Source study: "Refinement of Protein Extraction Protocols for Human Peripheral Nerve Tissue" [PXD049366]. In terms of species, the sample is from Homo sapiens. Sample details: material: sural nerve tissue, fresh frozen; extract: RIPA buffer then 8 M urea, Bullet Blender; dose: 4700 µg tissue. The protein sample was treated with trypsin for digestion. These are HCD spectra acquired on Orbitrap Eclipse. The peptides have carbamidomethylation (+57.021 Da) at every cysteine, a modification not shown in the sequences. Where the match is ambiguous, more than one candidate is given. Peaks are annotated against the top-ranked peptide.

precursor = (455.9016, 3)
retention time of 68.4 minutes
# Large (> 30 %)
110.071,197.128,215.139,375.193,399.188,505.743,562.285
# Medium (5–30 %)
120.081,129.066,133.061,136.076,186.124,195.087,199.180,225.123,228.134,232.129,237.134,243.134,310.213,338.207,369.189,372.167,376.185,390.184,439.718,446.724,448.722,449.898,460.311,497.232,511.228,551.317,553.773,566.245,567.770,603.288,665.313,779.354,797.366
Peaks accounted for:
133.061  y1 +N
232.129  y2 +V
369.189  y3 +H
603.288  y5 +SF
797.366  y7 +GH
399.188  y7++
448.722  y8++ +V
505.743  y9++ +N
562.285  y10++ +I
375.193  y10+++
243.134  b2 +EI
779.354  y7-H2O
390.184  y7-H2O++
439.718  y8-H2O++
497.232  y9-NH3++
553.773  y10-NH3++
225.123  b2-H2O
338.207  b3-H2O
551.317  b5-H2O
215.139  a2
449.898  precursor-H2O+++
195.087  int(GH)
228.134  int(IN)
237.134  int(HV)
372.167  int(HSF)
110.071  imm H
120.081  imm F
Match: EIINVGHSFHVN
Confidence: near certain, 99%
Molecular formula: C61H92N18O18
Monoisotopic mass: 1364.6837 Da
Mass error: -0.5 ppm
Matched intensity: 74%
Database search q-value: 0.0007
Protein match: Carbonic anhydrase 1 (CA1, P00915)
Taxon: Homo sapiens
Cleavage: one end was not made by the enzyme
Order not fixed by the main ion series: E1-I2, G6-H7, S8-F9